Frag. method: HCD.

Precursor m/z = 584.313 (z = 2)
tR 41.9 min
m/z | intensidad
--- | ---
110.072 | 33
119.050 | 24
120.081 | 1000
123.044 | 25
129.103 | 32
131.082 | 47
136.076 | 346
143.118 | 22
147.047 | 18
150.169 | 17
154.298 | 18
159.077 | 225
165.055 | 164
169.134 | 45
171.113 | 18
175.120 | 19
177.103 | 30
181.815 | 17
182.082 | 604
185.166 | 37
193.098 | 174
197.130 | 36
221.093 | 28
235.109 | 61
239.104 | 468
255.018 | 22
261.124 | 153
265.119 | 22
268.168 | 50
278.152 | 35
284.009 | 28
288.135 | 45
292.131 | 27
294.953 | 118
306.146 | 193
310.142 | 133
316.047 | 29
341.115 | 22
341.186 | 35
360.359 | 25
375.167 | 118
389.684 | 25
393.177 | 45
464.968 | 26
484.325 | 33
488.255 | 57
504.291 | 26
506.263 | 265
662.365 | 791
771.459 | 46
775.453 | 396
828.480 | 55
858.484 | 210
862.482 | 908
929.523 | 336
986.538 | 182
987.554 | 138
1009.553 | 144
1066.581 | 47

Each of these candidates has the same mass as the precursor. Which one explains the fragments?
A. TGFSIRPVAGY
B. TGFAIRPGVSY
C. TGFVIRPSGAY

Answer: A
In terms of matched b and y ions, the counts are 15 for A, 7 for B and 10 for C.

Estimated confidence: 99%
Assigned peaks:
immonium F	120.081
y8	862.482
b6	662.365
y1	182.082
y2	239.104
y7	775.453
immonium Y	136.076
b9	929.523
b5	506.263
b2	159.077
b8	858.484
b3	306.146
b10	986.538
y9	1009.553
y3	310.142
b4-H2O	375.167
int(FS)	235.109
b5-H2O	488.255
int(PVA)	268.168
y10	1066.581
a2	131.082
int(PV-CO)	169.134
b4	393.177
b3-H2O	288.135
int(PV)	197.130
a3	278.152
y2-H2O	221.093
y3-H2O	292.131
int(VA-CO)	143.118
int(VA)	171.113